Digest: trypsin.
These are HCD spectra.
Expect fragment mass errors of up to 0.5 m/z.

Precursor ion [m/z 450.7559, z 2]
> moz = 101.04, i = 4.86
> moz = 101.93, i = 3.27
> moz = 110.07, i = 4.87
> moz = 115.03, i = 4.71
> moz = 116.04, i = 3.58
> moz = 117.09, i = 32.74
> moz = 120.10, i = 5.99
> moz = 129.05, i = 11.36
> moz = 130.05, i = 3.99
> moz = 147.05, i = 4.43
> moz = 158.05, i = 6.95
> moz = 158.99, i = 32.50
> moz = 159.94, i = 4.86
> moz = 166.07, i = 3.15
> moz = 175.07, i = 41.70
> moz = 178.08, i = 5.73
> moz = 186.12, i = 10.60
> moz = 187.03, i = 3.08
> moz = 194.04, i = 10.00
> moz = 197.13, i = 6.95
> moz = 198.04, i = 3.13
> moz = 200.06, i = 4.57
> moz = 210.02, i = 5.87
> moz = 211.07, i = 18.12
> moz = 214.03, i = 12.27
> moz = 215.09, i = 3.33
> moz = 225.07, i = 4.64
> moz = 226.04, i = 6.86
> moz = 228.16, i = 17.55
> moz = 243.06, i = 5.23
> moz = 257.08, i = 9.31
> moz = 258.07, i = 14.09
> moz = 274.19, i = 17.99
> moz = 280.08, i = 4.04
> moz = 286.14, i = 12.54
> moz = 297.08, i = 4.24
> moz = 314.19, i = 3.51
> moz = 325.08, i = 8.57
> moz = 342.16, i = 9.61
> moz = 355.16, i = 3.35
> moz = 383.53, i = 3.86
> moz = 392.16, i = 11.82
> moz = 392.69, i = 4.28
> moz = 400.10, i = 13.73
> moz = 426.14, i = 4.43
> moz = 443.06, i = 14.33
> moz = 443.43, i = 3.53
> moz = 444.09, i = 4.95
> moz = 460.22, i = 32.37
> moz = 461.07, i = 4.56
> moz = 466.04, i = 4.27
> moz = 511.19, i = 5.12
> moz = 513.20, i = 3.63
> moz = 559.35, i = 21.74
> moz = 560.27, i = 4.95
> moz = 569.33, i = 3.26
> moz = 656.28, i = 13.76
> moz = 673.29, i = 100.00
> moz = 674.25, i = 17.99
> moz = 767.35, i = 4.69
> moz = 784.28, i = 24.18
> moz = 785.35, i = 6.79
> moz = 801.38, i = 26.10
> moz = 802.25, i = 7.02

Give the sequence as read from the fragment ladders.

Precursor m/z 450.7559 at 2+ works out to 899.497 Da neutral mass.

For the y series, read from the C-terminus and start from water plus a proton (19.018):
y1 175.07: +156.05 = R
y2 274.19: +99.12 = V
y3 460.22: +186.03 = W
y4 559.35: +99.13 = V
y5 673.29: +113.94 = N
y6 801.38: +128.09 = K/Q
From the last y ion up to MH+: 99.12 = V

The b ladder begins at 1.007 (a proton) and is read from the N-terminus:
b2 228.16: +227.15 = a gap, perhaps A + R, or K/Q + V, or L/I + N
b3 342.16: +114.00 = N

The spectrum matches VQNVWVR, whose calculated mass is 899.498 Da. Note that the steps do not separate K from Q.

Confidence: 0.99
Assignments:
mz,ion
158.05,y1-NH3
158.99,immonium W
175.07,y1
200.06,a2
210.02,b2-H2O
211.07,b2-NH3
228.16,b2
257.08,y2-NH3
274.19,y2
314.19,a3
325.08,b3-NH3
342.16,b3
460.22,y3
461.07,y3 isotope
559.35,y4
560.27,y4 isotope
656.28,y5-NH3
673.29,y5
674.25,y5 isotope
801.38,y6
802.25,y6 isotope